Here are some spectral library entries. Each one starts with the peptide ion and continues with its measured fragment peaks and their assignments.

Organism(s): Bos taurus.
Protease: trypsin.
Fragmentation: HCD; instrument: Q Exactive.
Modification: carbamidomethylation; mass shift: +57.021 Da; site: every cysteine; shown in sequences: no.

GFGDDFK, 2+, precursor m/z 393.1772
mz 147.113 abund 465 [y1] / mz 157.134 abund 155 / mz 173.128 abund 69 / mz 175.119 abund 160 / mz 177.102 abund 867 [a2] / mz 183.112 abund 106 /
mz 185.128 abund 78 / mz 185.165 abund 75 / mz 191.117 abund 80 / mz 193.139 abund 89 / mz 199.107 abund 87 / mz 200.164 abund 195 /
mz 205.096 abund 94 [b2] / mz 211.107 abund 67 / mz 213.032 abund 89 / mz 217.482 abund 174 / mz 217.509 abund 76 / mz 219.149 abund 79 /
mz 228.135 abund 222 / mz 233.165 abund 243 / mz 246.182 abund 116 / mz 278.113 abund 68 / mz 284.185 abund 158 / mz 288.081 abund 145 [GDD internal] /
mz 294.181 abund 398 [y2] / mz 373.206 abund 67 / mz 385.272 abund 135 / mz 389.251 abund 156 / mz 402.209 abund 67 / mz 409.212 abund 98 [y3] /
mz 460.288 abund 238 / mz 470.261 abund 217 / mz 523.287 abund 103 / mz 524.297 abund 161 / mz 559.357 abund 286 / mz 581.255 abund 684 [y5] /
mz 585.375 abund 1000 / mz 637.371 abund 121 / mz 673.392 abund 115 / mz 687.400 abund 79
How sure: probable